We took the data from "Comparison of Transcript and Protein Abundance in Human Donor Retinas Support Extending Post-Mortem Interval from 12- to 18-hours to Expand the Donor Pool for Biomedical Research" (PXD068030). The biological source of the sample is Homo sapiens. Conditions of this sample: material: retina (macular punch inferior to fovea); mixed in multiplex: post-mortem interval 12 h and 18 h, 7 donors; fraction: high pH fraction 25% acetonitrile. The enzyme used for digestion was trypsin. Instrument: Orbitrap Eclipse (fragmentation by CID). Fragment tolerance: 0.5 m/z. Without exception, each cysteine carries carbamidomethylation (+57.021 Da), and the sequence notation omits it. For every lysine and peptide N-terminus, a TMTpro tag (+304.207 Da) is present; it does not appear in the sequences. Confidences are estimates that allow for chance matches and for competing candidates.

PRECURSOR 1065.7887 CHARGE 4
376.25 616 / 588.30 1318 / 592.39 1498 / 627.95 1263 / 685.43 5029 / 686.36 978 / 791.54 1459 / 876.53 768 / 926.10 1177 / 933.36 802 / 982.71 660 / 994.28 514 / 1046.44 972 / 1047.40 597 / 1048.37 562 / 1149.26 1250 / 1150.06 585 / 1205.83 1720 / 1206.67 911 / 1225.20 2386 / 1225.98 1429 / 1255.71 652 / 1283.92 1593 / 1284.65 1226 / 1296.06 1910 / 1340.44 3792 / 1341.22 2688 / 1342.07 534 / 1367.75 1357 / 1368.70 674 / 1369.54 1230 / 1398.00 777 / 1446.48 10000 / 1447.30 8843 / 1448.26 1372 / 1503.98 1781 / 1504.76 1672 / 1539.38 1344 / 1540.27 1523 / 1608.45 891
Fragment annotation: 1149.26 [y19²⁺], 1205.83 [y20²⁺ +L], 1283.92 [y22²⁺ +GV], 1340.44 [y23²⁺ +L], 1398.00 [y24²⁺ +D], 1446.48 [y25²⁺ +P], 1503.98 [y26²⁺ +D], 1539.38 [y27²⁺ +A], 1225.20 [y33³⁺], 376.25 [b1 +A], 588.30 [b3 +PD], 933.36 [b7], 1046.44 [b8 +L], 592.39 [b9²⁺ +H], 627.95 [b10²⁺ +A], 1369.54 [b11 +D], 685.43 [b11²⁺], 791.54 [b13²⁺ +PD], 876.53 [b15²⁺ +LG], 982.71 [b17²⁺ +VL], 1047.40 [b8 isotope]
Rank 1: APDAGGCLHADPDLGVLCPTGCQLQEALLQQERPIR
Assignment confidence: probable
Molecular formula: C174[13C]7H296N52[15N]2O58S3
Explained intensity: 58%
Bonds covered: 13 of 35
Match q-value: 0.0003
Organism: Homo sapiens